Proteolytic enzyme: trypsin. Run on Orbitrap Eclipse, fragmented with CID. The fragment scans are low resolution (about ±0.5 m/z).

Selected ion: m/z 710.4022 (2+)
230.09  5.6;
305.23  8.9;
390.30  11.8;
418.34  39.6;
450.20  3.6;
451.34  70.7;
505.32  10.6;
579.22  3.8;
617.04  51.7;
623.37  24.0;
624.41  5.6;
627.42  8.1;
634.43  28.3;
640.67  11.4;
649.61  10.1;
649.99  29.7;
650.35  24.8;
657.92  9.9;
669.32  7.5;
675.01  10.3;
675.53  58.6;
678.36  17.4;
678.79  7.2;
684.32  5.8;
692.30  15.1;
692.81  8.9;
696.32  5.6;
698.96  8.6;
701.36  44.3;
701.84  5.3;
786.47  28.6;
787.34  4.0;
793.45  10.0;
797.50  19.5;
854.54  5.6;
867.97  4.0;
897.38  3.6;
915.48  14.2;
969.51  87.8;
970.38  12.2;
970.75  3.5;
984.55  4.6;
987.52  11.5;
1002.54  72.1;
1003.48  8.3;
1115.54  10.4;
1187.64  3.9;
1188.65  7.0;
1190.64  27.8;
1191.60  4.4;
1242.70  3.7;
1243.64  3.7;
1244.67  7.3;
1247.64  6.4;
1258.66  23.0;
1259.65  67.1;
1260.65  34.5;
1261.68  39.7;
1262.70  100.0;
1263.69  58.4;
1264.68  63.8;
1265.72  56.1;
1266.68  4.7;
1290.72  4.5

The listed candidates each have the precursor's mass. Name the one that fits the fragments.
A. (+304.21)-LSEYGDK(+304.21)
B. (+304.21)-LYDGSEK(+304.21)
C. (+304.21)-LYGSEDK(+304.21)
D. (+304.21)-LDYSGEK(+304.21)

Best fit: A
Matched b and y ions by option: 11 for A, 5 for B, 5 for C and 5 for D.

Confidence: near certain
Fragment ions: 451.34 y_1+; 623.37 y_3+; 786.47 y_4+; 915.48 y_5+; 1002.54 y_6+; 418.34 b_1+; 505.32 b_2+; 634.43 b_3+; 797.50 b_4+; 854.54 b_5+; 969.51 b_6+; 984.55 y_6-H2O+; 390.30 a_1+; 701.36 precursor-H2O++; 624.41 y_3+ isotope; 787.34 y_4+ isotope; 970.38 b_6+ isotope; 1003.48 y_6+ isotope